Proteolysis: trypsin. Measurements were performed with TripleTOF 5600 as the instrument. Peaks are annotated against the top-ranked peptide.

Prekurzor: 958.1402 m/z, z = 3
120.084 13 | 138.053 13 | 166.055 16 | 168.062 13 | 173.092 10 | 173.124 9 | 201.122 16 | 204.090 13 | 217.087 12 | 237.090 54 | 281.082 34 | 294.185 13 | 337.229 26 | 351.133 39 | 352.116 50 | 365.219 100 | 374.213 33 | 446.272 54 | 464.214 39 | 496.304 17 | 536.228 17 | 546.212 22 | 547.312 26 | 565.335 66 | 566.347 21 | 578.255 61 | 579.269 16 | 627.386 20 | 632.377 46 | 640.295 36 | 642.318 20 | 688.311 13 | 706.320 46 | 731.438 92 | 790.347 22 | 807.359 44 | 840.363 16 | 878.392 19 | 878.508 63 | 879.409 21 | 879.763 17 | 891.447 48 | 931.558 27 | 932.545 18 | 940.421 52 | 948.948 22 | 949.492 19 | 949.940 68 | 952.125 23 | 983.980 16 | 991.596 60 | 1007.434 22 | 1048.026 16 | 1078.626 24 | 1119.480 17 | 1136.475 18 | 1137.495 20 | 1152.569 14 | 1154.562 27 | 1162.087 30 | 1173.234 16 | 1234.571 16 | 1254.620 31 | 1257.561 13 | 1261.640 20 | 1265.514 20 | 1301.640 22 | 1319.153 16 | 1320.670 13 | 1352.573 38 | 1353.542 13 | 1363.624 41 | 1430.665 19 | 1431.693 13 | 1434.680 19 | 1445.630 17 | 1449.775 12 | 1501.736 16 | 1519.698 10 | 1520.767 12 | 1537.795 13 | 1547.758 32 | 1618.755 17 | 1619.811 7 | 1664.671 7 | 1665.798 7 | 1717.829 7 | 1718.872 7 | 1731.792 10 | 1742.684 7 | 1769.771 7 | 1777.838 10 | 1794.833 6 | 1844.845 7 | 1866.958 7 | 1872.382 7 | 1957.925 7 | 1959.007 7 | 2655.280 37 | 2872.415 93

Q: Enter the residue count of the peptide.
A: It contains 28 residues.

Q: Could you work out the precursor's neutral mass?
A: 2871.399 Da [(m/z − 1.00728) × 3].

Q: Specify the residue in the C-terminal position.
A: Methionine, written M.

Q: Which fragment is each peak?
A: 365.219 internal-VPPA; 565.335 b6; 578.255 y5; 237.090 y2; 706.320 y6; 807.359 y7; 464.214 y4; 351.133 y3; 1352.573 y12; 2655.280 y26-NH3; 931.558 b10; 1078.626 b11; 952.125 precursor-H2O+++; 790.347 y7-NH3; 1007.434 y9; 642.318 y6-CH4SO; 1265.514 y11; 627.386 internal-PGIVFL; 878.392 y8; 1136.475 y10; 1119.480 y10-NH3; 166.055 y1; 201.122 b2; 173.092 y2-CH4SO; 1664.671 y16-NH3

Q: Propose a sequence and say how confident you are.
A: {"TVPPAVPGIVFLSGGQSEEEATQNLNAM(ox)": "99%"}

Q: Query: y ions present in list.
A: y1, y2, y3, y4, y5, y6, y7, y8, y9, y10, y11 and y12.

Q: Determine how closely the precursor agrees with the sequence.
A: The computed m/z is 958.1393; the error is therefore +1.0 ppm.

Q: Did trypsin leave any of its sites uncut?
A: It has none.

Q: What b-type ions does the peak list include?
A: b2, b6, b10 and b11.